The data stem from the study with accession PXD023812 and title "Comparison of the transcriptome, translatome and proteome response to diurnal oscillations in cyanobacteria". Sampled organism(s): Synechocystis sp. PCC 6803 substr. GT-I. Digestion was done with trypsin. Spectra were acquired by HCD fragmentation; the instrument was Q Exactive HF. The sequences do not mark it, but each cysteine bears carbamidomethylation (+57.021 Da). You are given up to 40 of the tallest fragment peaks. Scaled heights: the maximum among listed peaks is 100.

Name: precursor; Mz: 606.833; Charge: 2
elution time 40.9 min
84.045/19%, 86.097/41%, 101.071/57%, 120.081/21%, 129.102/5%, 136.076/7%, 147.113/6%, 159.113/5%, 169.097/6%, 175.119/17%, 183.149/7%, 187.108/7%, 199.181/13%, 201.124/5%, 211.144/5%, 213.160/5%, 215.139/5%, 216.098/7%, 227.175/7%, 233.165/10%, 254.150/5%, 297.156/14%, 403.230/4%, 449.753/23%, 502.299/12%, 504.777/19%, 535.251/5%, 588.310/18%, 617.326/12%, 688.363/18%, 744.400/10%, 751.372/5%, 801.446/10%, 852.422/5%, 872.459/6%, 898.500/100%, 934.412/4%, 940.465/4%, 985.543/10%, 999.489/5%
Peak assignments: 175.119 (y1) | 403.230 (y3) | 502.299 (y4) | 617.326 (y5) | 688.363 (y6) | 801.446 (y7) | 898.500 (y8) | 449.753 (y8^2) | 187.108 (b2) | 504.777 (y9-18^2) | 169.097 (b2-18) | 297.156 (b3-18) | 159.113 (a2) | 183.149 (internal-PL-28) | 211.144 (internal-PL) | 213.160 (internal-VI) | 216.098 (internal-SQ) | 84.045 (Q-17 immonium) | 86.097 (L/I immonium) | 101.071 (Q immonium)
Sequence: VSQPLADVIDR, probability 99%
Mods: none | Calculated mass: 1211.6510 Da | Explained intensity: 71% | Source protein: Serine/threonine-protein kinase F (spkF, P73469) | Location: 284-294 | Measured neutral mass: 1211.651 Da